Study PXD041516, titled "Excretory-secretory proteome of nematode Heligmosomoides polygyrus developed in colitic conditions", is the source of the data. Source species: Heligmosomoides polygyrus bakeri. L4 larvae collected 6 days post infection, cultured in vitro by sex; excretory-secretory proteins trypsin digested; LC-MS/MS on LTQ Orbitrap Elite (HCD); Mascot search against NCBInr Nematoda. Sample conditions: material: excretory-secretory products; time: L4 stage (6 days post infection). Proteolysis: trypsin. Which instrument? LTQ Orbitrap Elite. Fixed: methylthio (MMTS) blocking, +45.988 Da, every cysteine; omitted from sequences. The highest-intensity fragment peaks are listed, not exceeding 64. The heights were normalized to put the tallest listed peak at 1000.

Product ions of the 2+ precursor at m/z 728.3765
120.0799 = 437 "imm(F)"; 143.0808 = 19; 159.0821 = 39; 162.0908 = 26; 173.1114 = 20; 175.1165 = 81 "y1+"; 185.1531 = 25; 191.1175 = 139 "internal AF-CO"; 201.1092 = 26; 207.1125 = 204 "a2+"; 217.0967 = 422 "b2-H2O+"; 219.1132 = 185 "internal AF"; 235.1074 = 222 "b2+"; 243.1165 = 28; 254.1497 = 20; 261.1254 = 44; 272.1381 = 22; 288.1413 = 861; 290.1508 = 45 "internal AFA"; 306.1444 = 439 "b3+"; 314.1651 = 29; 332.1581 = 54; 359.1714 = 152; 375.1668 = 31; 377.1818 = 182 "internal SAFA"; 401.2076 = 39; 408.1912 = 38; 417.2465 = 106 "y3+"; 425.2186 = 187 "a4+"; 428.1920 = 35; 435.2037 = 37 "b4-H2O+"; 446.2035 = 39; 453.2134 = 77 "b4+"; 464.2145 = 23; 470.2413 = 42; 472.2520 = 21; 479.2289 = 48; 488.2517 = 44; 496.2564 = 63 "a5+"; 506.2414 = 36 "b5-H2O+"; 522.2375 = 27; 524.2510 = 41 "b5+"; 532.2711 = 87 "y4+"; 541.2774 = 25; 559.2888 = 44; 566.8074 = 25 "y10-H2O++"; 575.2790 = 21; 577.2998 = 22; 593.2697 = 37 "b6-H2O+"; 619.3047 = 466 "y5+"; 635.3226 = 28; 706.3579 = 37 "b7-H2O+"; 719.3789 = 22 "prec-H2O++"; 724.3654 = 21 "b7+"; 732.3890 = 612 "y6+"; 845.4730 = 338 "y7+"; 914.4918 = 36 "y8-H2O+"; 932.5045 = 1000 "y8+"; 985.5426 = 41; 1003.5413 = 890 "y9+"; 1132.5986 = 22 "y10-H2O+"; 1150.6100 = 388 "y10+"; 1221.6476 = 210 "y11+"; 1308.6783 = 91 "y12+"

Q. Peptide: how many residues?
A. Number of residues: 13.

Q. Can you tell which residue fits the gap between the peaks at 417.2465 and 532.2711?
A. The peaks are 115.0246 apart, matching aspartate (D) with residue mass 115.0269.

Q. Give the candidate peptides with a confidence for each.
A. FSAFASLLSDELR (99%)

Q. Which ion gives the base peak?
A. m/z 932.5045 is assigned as y8+, that is, the last 8 residues (SLLSDELR), charge 1+.

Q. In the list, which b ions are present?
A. b2, b3, b4, b5 and b7.

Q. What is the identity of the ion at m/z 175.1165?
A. At m/z 175.1165 the ion is y1+, which denotes the last residue (R), charge 1+.